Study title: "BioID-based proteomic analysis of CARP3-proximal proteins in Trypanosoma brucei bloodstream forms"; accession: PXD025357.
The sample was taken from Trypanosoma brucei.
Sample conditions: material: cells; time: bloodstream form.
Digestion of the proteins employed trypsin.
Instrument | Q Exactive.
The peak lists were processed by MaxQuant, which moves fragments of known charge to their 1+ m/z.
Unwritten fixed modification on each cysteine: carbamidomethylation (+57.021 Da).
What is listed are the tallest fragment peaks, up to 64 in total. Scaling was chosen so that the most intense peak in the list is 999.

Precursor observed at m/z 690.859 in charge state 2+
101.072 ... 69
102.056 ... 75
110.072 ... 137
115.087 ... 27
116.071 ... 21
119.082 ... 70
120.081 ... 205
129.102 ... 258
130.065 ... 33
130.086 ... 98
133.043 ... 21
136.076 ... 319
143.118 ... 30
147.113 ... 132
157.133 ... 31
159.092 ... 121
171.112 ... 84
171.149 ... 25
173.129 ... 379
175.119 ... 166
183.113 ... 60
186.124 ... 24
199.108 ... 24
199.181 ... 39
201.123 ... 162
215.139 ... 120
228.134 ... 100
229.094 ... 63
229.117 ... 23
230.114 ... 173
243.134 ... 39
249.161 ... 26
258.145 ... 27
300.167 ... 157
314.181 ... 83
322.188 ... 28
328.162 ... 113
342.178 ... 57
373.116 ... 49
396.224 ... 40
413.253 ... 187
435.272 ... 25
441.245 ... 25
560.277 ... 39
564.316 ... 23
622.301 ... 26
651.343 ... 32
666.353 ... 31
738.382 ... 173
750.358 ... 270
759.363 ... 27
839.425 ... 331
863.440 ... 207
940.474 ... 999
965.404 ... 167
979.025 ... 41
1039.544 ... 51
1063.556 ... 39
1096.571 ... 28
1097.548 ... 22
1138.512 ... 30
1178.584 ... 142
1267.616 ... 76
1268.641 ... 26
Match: LGGGGVTTSSEIFR - firm, 99%
Formula: C59H97N17O21; Calculated monoisotopic mass: 1379.7045 Da; Share of listed intensity explained: 43%; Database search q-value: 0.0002; Precursor neutral mass: 1379.703 Da; Order not shown by the fragments: none
Explained peaks: 175.119 -> y1 | 322.188 -> y2 | 435.272 -> y3 | 564.316 -> y4 | 651.343 -> y5 | 738.382 -> y6 | 839.425 -> y7 | 940.474 -> y8 | 1039.544 -> y9 | 1096.571 -> y10 | 1267.616 -> y13 | 171.112 -> b2 | 228.134 -> b3 | 342.178 -> b5 | 441.245 -> b6 | 143.118 -> a2 | 314.181 -> a5 | 413.253 -> a6 | 229.094 -> internal-GGGG | 258.145 -> internal-GVT | 102.056 -> imm E | 120.081 -> imm F